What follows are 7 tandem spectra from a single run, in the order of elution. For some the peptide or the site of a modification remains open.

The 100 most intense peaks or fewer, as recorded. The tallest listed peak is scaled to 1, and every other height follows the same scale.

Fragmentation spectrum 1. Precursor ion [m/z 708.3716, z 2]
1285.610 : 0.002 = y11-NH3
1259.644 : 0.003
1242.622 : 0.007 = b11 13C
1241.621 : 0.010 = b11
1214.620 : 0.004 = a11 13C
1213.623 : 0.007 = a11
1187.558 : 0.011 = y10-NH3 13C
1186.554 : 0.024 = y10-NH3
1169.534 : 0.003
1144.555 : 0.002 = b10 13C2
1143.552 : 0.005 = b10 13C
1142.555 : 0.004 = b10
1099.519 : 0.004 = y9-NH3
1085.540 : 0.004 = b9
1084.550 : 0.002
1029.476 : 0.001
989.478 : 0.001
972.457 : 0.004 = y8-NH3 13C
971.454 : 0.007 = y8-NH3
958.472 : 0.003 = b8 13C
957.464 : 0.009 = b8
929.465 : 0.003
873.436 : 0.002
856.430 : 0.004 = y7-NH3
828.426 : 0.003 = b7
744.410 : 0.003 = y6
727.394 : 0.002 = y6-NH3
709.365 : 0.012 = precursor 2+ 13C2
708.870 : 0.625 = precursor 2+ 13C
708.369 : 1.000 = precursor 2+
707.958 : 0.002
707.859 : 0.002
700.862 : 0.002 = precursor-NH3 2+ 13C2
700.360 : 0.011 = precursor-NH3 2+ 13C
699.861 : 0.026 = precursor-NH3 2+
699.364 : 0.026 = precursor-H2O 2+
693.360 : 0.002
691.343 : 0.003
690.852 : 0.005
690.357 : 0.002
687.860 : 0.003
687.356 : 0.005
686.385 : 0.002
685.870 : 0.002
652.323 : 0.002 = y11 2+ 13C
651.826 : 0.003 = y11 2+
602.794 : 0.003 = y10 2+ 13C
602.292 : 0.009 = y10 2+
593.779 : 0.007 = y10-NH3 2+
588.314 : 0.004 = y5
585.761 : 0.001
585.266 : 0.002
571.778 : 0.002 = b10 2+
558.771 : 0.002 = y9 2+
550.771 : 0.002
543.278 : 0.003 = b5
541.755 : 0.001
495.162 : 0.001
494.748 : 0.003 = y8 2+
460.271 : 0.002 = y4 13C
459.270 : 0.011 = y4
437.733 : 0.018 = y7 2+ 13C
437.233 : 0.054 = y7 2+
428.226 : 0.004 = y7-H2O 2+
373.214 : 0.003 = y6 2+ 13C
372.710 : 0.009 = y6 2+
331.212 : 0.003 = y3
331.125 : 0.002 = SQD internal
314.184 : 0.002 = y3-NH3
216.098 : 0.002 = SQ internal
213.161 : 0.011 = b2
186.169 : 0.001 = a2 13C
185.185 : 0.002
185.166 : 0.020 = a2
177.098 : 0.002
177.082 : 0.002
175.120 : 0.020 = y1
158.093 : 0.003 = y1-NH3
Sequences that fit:
1) LVSQDEREQGVR (near certain, 99%)
PTMs: none | Species: Acididesulfobacillus acetoxydans | Observed mass: 1414.729 Da

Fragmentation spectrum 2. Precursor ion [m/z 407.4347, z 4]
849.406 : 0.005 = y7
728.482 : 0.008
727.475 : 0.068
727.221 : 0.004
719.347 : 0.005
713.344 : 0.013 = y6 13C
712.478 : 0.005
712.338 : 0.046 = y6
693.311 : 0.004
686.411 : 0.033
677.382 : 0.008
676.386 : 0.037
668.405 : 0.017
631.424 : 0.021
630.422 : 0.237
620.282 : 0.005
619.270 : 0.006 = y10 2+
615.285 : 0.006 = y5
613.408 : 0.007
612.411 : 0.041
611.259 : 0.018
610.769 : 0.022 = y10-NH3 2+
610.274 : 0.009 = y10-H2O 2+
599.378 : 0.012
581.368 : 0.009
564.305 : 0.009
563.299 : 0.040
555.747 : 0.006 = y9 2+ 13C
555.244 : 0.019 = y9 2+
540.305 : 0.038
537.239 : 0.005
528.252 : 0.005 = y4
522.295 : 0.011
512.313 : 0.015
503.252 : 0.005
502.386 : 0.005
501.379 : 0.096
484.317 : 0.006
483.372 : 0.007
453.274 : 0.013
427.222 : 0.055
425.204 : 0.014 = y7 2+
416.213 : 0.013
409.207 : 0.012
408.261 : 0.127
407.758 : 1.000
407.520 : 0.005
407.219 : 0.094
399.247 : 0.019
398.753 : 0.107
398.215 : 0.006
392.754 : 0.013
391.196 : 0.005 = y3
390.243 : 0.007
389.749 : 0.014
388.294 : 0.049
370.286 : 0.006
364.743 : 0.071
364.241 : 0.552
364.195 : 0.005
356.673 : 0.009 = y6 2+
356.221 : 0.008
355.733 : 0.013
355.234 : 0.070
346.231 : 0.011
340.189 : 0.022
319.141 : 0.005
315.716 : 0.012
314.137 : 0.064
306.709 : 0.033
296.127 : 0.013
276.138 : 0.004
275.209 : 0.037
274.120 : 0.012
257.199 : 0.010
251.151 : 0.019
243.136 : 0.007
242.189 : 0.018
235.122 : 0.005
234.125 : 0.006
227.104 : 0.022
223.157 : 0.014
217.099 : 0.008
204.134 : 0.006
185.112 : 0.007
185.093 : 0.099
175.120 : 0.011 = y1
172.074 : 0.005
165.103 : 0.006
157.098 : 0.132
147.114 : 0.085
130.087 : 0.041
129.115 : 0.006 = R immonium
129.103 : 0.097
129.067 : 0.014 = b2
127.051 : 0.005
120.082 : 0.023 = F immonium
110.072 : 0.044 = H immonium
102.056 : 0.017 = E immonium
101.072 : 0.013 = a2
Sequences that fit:
1) AGNFQMEHPSHSER (very likely, 90%)
PTMs: none | Species: Acididesulfobacillus acetoxydans | Observed mass: 1625.710 Da
Likely co-fragmented peptide: SPELLKK (2+), giving y1 147.114, b2 185.093, y2 275.209, b3 314.137, y3 388.294, b4 427.222, y4 501.379, b5 540.305, y5 630.422, y6 727.475

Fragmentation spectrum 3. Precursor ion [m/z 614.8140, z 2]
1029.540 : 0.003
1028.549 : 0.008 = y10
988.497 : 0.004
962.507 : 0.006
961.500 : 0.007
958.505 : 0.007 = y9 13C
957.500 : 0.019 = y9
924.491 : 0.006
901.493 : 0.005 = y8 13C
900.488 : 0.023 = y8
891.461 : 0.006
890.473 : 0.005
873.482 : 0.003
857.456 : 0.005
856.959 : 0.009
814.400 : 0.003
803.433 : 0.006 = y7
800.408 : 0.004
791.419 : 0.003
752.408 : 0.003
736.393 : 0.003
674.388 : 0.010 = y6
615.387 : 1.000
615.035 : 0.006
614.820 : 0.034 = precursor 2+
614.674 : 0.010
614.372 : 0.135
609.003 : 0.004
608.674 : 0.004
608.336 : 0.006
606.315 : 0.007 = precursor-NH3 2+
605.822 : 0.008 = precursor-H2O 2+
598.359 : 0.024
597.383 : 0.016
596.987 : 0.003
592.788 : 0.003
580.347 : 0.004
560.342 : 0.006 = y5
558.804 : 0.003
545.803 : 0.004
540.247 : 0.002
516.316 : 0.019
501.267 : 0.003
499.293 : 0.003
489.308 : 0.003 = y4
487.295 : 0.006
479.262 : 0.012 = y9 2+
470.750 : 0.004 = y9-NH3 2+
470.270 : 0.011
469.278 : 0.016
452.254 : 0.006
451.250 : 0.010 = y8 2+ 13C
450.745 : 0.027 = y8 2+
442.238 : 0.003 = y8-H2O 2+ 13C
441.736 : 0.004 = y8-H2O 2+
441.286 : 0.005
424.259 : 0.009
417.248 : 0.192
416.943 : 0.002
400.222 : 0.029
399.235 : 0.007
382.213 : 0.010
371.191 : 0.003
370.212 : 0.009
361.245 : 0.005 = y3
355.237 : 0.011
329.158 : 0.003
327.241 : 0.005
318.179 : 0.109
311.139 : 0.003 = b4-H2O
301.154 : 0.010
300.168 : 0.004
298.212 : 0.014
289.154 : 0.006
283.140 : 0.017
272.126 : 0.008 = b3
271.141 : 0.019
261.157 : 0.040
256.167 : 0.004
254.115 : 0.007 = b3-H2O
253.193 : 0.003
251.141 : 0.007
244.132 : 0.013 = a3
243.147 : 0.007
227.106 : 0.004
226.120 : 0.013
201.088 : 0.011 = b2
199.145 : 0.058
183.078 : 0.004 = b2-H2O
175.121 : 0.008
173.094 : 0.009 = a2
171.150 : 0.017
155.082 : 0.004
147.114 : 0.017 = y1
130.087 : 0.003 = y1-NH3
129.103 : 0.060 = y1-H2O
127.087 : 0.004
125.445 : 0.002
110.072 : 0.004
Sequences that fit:
1) EAAGPENAQTLK (near certain, 99%)
PTMs: none | Species: Acididesulfobacillus acetoxydans | Observed mass: 1227.613 Da

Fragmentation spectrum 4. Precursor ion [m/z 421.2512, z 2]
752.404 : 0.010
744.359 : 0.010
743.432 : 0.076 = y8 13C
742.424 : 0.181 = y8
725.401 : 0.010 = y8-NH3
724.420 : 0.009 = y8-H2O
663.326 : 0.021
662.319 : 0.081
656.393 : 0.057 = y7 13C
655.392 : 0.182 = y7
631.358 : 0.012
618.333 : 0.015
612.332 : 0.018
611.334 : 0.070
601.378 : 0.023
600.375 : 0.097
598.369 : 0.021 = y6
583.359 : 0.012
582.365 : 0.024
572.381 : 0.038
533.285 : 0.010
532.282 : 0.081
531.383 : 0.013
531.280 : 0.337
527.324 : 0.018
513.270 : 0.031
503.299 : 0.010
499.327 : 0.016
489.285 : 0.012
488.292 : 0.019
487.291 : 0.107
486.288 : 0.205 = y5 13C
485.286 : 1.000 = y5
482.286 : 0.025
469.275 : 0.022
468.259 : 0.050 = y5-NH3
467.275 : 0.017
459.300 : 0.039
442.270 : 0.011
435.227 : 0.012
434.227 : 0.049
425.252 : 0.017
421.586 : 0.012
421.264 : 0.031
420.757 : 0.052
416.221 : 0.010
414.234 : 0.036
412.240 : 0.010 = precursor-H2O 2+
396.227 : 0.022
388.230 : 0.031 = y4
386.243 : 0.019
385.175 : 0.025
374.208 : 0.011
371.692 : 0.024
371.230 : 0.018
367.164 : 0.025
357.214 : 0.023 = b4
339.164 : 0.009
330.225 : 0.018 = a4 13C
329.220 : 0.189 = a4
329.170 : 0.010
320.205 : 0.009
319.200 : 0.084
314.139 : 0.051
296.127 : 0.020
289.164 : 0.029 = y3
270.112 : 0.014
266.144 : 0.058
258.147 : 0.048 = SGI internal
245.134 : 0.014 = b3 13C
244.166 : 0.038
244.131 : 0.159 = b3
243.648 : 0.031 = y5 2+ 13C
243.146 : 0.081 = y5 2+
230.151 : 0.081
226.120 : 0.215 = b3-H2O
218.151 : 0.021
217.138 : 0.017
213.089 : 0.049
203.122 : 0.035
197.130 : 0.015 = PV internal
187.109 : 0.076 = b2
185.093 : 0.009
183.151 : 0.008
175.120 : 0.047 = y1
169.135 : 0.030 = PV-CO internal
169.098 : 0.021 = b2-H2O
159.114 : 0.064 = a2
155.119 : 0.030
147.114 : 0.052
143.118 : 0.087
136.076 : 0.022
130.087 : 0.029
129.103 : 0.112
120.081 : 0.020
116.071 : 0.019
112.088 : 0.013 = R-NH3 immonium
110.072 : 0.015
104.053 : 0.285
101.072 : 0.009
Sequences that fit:
1) VSGIPVGGR (near certain, 99%)
PTMs: none | Species: Acididesulfobacillus acetoxydans | Observed mass: 840.488 Da
Likely co-fragmented peptide: TKSGIIMPDTAK (3+), giving y1 147.114, y2 218.151, b2 230.151, y3 319.200, b4 374.208, y4 434.227, b5 487.291, y5 531.280, b6 600.375, y6 662.319

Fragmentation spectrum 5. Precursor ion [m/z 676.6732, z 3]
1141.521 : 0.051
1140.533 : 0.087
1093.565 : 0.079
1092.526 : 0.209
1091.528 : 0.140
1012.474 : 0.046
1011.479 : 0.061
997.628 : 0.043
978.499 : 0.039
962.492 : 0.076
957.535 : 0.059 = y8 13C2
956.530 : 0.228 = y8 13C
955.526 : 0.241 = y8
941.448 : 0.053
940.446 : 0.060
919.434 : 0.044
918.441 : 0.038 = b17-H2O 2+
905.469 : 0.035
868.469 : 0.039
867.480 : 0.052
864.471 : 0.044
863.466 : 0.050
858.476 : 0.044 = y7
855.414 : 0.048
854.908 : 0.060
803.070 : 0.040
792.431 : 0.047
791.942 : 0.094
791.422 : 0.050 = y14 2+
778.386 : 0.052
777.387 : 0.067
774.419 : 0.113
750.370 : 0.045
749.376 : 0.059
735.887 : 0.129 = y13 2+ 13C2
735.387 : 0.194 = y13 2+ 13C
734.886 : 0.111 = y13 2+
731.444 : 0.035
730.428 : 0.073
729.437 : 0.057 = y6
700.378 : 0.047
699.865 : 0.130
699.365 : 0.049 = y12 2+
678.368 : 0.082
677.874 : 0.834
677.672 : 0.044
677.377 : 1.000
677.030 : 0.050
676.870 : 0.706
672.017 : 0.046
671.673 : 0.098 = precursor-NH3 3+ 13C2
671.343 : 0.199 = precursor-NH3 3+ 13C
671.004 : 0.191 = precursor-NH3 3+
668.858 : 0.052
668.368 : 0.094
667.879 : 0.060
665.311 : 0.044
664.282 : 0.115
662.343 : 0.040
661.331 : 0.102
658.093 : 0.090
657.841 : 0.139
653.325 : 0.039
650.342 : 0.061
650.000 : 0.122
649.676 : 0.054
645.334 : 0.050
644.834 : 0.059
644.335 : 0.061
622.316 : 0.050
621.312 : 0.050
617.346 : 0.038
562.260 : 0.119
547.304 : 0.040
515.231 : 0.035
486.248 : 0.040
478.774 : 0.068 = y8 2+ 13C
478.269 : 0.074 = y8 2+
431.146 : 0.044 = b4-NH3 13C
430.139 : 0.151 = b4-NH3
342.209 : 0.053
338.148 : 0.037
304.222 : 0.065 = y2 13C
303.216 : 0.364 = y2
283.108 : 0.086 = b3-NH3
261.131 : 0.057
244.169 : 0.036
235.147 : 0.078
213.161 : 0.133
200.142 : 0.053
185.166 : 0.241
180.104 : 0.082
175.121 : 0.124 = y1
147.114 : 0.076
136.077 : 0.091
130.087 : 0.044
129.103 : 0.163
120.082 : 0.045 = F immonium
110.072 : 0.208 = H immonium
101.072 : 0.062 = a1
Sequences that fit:
1) QGNM[Oxidation]LASAFHPELTPDKR (near certain, 99%)
PTMs: oxidation on M4 | Species: Acididesulfobacillus acetoxydans | Observed mass: 2026.998 Da

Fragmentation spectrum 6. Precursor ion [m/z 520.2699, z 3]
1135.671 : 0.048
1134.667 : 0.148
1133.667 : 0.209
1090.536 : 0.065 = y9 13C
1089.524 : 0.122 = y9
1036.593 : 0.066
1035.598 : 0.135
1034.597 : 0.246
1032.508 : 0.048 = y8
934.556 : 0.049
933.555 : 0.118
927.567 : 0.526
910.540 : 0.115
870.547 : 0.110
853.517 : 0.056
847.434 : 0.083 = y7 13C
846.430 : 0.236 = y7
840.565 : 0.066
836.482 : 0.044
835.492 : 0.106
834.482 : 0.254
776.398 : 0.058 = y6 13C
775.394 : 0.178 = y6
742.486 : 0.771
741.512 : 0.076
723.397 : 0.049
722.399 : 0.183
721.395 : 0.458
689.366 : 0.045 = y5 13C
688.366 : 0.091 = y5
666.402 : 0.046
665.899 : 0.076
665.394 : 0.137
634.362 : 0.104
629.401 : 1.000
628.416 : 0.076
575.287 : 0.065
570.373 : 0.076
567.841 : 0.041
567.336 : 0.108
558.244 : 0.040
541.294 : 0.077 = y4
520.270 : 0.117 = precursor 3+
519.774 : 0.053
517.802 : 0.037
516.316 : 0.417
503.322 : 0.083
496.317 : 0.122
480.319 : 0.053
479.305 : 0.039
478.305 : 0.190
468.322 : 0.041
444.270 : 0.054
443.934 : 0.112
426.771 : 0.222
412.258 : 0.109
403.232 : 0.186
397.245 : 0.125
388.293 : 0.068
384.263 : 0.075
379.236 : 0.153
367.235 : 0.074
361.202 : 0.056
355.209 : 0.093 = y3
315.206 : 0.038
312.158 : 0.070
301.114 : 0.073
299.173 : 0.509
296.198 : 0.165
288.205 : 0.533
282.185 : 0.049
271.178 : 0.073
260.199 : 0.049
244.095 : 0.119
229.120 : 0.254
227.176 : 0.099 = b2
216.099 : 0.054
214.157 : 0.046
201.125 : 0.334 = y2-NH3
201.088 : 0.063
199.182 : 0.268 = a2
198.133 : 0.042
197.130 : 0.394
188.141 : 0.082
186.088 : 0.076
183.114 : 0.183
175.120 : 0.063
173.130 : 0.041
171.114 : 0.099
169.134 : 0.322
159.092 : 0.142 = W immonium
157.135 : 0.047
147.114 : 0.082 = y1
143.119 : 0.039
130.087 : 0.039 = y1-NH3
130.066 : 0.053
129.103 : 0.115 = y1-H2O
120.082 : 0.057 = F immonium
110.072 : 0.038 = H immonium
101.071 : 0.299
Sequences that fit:
1) IINEGWASFWHAK (very likely, 90%)
PTMs: none | Species: Acididesulfobacillus acetoxydans | Observed mass: 1557.788 Da
Likely co-fragmented peptide: LGQILLDLR (2+), giving b2 171.114, y1 175.120, y2 288.205, b3 299.173, y3 403.232, b4 412.258, y4 516.316, y5 629.401, y6 742.486, y7 870.547, y8 927.567

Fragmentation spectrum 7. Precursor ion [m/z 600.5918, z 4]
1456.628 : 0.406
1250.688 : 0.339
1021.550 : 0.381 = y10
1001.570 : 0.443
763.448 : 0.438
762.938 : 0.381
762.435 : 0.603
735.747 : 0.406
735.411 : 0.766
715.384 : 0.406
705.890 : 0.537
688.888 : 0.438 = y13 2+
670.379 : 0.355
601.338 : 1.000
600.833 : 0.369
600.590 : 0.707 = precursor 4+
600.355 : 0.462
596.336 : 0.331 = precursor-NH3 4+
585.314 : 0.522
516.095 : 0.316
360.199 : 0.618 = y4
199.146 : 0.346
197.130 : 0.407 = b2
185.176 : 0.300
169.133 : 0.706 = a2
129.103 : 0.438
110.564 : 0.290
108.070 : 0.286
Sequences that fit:
1) PVNGAEITLKELISDAFLKGAGR (toss-up, 60%)
Observed mass: 2398.338 Da

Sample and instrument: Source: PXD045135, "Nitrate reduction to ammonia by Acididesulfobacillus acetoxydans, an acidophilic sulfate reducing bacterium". Taxon: Acididesulfobacillus acetoxydans. Digestion protease: trypsin. Instrument used: Orbitrap Exploris 480. Fragmentation used: HCD.